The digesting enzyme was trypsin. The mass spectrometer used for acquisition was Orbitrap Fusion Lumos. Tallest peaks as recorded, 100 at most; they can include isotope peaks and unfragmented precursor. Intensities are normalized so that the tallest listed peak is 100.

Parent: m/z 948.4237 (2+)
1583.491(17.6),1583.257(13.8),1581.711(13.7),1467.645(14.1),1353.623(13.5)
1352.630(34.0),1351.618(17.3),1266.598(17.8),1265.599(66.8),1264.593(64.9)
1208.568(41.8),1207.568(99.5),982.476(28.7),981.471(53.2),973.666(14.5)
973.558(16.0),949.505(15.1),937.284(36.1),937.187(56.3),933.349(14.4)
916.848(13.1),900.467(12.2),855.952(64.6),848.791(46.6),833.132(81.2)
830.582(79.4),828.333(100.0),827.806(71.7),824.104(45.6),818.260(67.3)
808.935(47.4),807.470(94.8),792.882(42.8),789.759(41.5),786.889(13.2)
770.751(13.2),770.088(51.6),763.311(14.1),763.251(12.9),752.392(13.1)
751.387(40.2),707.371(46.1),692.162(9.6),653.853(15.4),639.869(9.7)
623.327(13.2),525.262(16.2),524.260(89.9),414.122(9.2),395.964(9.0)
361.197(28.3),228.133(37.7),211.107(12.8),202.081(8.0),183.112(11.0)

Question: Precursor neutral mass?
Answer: The neutral mass is 1894.833 Da, from (m/z − 1.00728) × 2.

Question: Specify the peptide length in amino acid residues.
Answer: Number of residues: 16.

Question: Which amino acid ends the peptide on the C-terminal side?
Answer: Arginine, written R.

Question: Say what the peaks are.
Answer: [(211.107, "b2-NH3"), (228.133, "b2"), (361.197, "y2"), (524.260, "y3"), (525.262, "y3 iso1"), (623.327, "y4"), (751.387, "y5"), (752.392, "y5 iso1"), (981.471, "y7"), (982.476, "y7 iso1"), (1207.568, "y9"), (1208.568, "y9 iso1"), (1264.593, "y10"), (1265.599, "y10 iso1"), (1266.598, "y10 iso2"), (1351.618, "y11")]

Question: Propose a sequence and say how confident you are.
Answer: INSDDSGPETEQVYWR
Assignment confidence: high, 99%
Other candidates: n/a

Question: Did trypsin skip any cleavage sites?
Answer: Count: 0.

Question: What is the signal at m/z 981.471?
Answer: The ion y7 gives the peak at m/z 981.471; it corresponds to the last 7 residues (TEQVYWR), charge 1+.

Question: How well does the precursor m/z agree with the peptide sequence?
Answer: The deviation from the calculated m/z of 948.4239 is -0.3 ppm.

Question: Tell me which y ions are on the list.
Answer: y2, y3, y4, y5, y7, y9, y10 and y11.